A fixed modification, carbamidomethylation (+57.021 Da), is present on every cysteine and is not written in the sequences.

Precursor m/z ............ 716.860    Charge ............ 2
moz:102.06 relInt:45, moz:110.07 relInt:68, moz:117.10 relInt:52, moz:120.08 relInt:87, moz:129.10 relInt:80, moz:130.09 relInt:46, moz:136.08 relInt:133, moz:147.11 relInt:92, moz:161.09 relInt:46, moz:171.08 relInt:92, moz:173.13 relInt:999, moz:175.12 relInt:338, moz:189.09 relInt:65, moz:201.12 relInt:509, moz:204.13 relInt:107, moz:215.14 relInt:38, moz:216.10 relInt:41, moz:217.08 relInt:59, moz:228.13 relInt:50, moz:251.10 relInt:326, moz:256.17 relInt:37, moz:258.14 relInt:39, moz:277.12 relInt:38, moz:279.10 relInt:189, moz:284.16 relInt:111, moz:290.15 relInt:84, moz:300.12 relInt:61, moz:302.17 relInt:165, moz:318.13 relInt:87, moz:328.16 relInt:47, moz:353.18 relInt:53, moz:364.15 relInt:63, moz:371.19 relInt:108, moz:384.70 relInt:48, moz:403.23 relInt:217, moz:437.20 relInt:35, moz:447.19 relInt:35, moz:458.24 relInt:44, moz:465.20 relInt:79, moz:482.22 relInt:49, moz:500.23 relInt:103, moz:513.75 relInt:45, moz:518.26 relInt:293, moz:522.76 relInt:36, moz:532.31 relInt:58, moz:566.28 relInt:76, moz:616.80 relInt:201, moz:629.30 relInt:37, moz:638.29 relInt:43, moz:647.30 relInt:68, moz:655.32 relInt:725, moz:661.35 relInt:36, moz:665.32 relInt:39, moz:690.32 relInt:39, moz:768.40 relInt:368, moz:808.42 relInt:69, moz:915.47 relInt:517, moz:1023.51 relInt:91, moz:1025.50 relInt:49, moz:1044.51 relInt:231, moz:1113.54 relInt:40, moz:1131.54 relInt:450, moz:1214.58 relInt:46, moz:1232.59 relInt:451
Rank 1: SLTSEFIHDIDR
Confidence: highly likely
Could also be: n/a
Mods: none | Matched intensity: 74% | Cleavages seen: 9 of 11 | Source protein: Pigment epithelium-derived factor (SERPINF1, P36955) | Position in protein: 292-303 | Protein's organism: Homo sapiens
Matched peaks: 175.12 is y1, 290.15 is y2, 403.23 is y3, 518.26 is y4, 655.32 is y5, 768.40 is y6, 384.70 is y6(2+), 1044.51 is y8, 522.76 is y8(2+), 1131.54 is y9, 566.28 is y9(2+), 1232.59 is y10, 616.80 is y10(2+), 201.12 is b2, 302.17 is b3, 665.32 is b6, 638.29 is y5-NH3, 513.75 is y8-H2O(2+), 1113.54 is y9-H2O, 1214.58 is y10-H2O, 284.16 is b3-H2O, 371.19 is b4-H2O, 500.23 is b5-H2O, 647.30 is b6-H2O, 173.13 is a2, 161.09 is int. TS-CO, 171.08 is int. TS-H2O, 189.09 is int. TS, 215.14 is int. LT, 217.08 is int. SE, 277.12 is int. EF, 300.12 is int. TSE-H2O, 318.13 is int. TSE, 364.15 is int. SEF, 465.20 is int. TSEF, 102.06 is imm E, 110.07 is imm H, 120.08 is imm F

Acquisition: Sample origin: Homo sapiens. Experimental condition: extract: depleted plasma, basic reversed-phase peptide fraction; fraction: 6. These are HCD spectra.